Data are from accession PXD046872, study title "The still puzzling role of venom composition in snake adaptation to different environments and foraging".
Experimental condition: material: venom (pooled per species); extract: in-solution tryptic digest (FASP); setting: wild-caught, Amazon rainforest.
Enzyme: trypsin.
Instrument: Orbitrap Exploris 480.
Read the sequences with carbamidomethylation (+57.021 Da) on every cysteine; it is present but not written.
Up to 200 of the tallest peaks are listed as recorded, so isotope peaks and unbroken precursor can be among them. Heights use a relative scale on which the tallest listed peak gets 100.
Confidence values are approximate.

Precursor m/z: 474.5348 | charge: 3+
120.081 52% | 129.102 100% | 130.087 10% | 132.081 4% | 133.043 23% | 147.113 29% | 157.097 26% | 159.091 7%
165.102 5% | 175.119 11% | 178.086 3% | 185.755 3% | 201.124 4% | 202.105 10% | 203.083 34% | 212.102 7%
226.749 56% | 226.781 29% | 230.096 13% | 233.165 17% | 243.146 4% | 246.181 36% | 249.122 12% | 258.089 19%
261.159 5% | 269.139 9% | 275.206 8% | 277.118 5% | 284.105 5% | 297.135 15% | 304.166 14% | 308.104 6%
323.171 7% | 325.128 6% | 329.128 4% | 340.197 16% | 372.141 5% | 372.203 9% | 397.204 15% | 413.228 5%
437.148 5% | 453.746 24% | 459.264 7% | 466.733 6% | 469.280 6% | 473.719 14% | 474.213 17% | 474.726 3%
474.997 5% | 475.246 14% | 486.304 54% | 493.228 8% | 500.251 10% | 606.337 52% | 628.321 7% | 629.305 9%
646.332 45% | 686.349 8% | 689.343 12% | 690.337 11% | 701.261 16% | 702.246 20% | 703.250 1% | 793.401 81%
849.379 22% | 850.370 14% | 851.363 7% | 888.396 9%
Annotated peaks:
* 175.119 = y1
* 413.228 = y3
* 500.251 = y4
* 888.396 = y7
* 493.228 = y8++
* 277.118 = b2
* 437.148 = b3
* 249.122 = a2
* 120.081 = Imm-F
* 133.043 = Imm-C(cam)
* 159.091 = Imm-W
Top hit: FECPSDWSTHR (fairly confident)
Modifications: only the fixed ones | Molecular formula: C61H84N18O20S | Matched intensity: 13% | Backbone bonds with an ion: 6 of 10 | Measured neutral mass: 1420.583 Da